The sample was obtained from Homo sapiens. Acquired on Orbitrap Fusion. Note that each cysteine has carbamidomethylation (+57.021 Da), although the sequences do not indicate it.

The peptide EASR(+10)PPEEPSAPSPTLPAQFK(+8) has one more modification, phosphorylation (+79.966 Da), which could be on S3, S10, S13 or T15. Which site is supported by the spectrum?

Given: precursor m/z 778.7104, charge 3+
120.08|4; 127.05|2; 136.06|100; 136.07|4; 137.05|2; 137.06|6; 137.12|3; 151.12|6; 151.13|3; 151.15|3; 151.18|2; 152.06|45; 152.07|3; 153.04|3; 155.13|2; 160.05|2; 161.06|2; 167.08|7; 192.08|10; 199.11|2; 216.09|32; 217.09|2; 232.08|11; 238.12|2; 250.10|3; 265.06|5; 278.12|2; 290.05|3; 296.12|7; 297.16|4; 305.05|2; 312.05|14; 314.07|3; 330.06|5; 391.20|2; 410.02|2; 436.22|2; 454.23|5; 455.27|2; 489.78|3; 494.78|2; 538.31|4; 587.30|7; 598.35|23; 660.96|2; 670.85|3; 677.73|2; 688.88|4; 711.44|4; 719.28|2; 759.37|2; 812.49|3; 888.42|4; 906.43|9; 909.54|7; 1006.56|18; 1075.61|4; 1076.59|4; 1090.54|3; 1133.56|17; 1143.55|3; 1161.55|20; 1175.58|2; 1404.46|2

When tested against y8^2+ at 455.27, y7 at 812.49 and y8 at 909.54, the placement at S13 holds and the placement at T15 does not. The fragment evidence, y10^2+ at 587.30 and b11 at 1161.55, agrees with S13 but not with S10. Ion(s) y10^2+ at 587.30, b8 at 906.43 and b11 at 1161.55: match for S13, no match for S3. The site of modification is S13; the peptide is EASR(+10)PPEEPSAPS(ph)PTLPAQFK(+8).

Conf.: confident
Peak assignments: 120.08: F immonium, 137.12: y1-H2O, 155.13: y1, 297.16: int PAQ, 436.22: b4-H2O, 454.23: b4, 455.27: y8^2+, 489.78: y9-H3PO4^2+, 538.31: y10-H3PO4^2+, 587.30: y10^2+, 598.35: y5, 711.44: y6, 759.37: b7-H2O, 812.49: y7, 888.42: b8-H2O, 906.43: b8, 909.54: y8, 1075.61: y10-H3PO4, 1090.54: b10, 1133.56: a11, 1143.55: b11-H2O, 1161.55: b11